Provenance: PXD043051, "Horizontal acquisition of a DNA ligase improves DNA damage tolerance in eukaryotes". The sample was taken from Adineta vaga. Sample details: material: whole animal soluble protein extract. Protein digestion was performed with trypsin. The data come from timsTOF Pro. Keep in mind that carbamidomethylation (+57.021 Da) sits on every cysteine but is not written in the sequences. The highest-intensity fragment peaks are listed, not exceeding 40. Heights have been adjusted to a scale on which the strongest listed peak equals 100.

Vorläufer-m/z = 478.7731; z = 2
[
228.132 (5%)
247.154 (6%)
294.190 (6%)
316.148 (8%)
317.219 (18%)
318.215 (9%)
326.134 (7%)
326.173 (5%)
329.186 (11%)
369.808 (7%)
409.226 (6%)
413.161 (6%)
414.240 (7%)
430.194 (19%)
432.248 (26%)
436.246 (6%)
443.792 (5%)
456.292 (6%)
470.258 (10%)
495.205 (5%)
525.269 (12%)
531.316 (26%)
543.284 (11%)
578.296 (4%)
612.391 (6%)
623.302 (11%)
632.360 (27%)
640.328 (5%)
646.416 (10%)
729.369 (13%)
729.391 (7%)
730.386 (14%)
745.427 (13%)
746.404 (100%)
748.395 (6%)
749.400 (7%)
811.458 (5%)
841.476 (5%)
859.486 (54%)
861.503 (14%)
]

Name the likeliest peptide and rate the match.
{"PLNTVDLGK": "99%"}

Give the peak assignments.
LN internal (228.13), TVD internal (316.15), y3 (317.22), y4-H2O (414.24), NTVD internal (430.19), y4 (432.25), prec-NH3^2 (470.26), y5 (531.32), b6-NH3 (623.30), y6 (632.36), b6 (640.33), y7-NH3 (729.37), y7 (746.40), y8-H2O (841.48), y8 (859.49)

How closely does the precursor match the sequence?
Calculation gives m/z 478.7742, hence an error of -2.3 ppm.

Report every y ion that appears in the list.
y3, y4, y5, y6, y7 and y8.